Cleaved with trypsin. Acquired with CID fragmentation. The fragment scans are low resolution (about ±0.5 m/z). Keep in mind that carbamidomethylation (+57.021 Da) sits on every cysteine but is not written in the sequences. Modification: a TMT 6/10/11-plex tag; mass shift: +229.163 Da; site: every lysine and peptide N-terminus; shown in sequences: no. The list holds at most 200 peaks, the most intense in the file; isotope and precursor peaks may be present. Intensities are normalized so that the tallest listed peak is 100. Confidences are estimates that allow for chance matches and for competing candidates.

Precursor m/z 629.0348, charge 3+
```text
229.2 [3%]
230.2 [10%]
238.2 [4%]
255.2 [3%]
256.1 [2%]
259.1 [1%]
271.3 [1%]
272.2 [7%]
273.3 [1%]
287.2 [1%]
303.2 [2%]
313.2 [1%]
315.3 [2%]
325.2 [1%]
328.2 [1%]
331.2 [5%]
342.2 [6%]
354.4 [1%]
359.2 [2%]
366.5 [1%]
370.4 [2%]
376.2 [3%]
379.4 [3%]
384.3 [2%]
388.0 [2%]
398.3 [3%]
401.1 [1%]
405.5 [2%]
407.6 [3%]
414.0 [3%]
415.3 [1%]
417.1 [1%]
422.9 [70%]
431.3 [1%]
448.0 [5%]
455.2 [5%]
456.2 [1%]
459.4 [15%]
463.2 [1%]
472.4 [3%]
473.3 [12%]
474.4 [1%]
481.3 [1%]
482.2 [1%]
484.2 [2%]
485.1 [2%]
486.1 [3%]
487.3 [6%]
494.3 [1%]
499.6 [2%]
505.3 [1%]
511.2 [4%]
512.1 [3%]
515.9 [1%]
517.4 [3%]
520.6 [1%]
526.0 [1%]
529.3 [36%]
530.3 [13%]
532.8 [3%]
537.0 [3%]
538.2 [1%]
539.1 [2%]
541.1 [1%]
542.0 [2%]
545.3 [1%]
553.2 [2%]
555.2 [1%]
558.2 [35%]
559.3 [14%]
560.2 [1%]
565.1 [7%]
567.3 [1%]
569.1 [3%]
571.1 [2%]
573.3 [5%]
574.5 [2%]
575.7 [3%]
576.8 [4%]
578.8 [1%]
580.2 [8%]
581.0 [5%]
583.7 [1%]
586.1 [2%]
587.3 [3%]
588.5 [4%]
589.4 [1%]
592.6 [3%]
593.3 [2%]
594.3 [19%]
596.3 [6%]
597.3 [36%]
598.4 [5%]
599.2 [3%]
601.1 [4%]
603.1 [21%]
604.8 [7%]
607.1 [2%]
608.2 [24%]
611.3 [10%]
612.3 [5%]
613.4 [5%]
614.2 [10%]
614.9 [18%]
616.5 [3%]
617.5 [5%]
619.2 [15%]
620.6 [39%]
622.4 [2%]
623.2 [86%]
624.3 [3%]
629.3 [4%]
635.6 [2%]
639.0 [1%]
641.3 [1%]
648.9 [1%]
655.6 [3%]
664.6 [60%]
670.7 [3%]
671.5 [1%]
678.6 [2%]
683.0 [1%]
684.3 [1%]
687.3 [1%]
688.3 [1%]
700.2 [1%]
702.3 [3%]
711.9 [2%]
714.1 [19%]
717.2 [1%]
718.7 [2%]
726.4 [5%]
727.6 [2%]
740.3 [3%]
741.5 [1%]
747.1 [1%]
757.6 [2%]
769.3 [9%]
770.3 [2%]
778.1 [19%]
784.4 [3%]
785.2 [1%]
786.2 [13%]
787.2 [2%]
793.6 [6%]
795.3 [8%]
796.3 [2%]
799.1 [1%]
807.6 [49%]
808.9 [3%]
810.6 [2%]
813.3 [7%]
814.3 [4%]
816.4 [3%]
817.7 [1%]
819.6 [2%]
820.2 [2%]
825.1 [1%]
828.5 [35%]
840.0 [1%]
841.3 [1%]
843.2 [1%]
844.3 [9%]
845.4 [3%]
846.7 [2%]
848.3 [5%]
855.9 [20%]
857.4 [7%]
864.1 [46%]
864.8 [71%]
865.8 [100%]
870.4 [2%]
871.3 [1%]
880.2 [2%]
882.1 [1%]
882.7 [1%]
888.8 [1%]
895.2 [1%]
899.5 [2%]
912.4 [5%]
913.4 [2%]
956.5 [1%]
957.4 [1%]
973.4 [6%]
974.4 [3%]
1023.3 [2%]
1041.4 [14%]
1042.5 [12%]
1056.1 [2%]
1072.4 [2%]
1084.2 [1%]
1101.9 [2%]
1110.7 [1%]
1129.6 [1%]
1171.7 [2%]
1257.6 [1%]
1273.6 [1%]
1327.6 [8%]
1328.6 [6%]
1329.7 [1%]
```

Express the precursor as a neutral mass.
Neutral mass: 1884.083 Da; formula: (m/z − 1.00728) × 3.

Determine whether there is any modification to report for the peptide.
No, nothing to report.

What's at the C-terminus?
Residue: arginine (R).

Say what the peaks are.
p-H2O³⁺ 623.2, y5²⁺ 422.9, y10²⁺ 664.6, b11²⁺ 807.6, b3 558.2, b12²⁺ 855.9, y11²⁺ 714.1, y12²⁺ 778.1, b2 459.4, b8 1041.4, b3+i 559.3, b8+i 1042.5, b2²⁺ 230.2, y3-H2O 611.3, y12-NH3²⁺ or y12-H2O²⁺ 769.3, y5 844.3, b6-H2O 795.3, y8²⁺ 580.2, y10 1327.6, y2 272.2, b6 813.3, y10+i 1328.6, y6²⁺ 487.3, y6 973.4, b5 726.4, b1 331.2, b7 912.4, b6+i 814.3, y6+i 974.4, y5+i 845.4, a1 303.2, b5+i 727.6, b6-H2O+i 796.3, b7+i 913.4

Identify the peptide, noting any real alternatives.
TQVPASVESQKPR [99%]

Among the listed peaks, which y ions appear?
y2, y5, y6, y8, y10, y11 and y12.

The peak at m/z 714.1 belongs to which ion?
m/z 714.1 is identified as y11²⁺, representing the last 11 residues (VPASVESQKPR), charge 2+.

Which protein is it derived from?
BBSome complex member BBS4 (Bbs4, Q8C1Z7), residues 10 to 22.

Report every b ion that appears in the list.
b1, b2, b3, b5, b6, b7, b8, b11 and b12.